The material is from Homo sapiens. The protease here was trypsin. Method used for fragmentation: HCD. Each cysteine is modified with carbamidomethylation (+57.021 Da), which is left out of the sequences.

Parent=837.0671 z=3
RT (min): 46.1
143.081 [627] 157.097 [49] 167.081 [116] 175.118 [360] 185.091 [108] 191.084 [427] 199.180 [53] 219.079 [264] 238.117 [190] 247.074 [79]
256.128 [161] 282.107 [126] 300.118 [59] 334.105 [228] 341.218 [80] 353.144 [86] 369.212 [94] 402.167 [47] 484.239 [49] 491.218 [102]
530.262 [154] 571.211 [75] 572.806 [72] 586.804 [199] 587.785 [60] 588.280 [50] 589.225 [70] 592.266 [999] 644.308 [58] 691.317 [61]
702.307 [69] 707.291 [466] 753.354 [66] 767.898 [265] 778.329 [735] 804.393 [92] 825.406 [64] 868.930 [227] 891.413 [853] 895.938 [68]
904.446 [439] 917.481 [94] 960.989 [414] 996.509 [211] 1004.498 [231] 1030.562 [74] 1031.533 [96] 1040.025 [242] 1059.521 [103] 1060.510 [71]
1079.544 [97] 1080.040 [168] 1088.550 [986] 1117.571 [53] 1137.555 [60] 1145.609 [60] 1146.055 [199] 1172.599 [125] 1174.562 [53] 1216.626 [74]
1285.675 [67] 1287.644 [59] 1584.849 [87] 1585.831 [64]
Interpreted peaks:
int PS-CO 157.097
int PS-H2O 167.081
y1 175.118
int PS 185.091
a2 191.084
b2 219.079
int PSA-H2O 238.117
int MD 247.074
int PSA 256.128
int DPS-H2O 282.107
int DPS 300.118
b3 334.105
int NLI 341.218
int PSAL 369.212
y4 491.218
b6-H2O 571.211
b6 589.225
y5 592.266
b7 702.307
y6 707.291
b14++ 753.354
y13++ 767.898
y7 778.329
y14++ 825.406
y15++ 868.930
y8 891.413
y16-NH3++ 895.938
y16++ 904.446
y17++ 960.989
y18++ 996.509
y9 1004.498
y19++ 1040.025
y20-H2O++ 1079.544
y20-NH3++ 1080.040
y20++ 1088.550
y10 1117.571
y21-NH3++ 1137.555
y21++ 1146.055
Interpretation: SMDPSALASDRFNLILADTNSDR
P(correct): 99%
Next best: n/a
Mods: none | Error: -4.8 ppm | Share of listed intensity explained: 78% | Cleavages seen: 17 of 22 | Species: Homo sapiens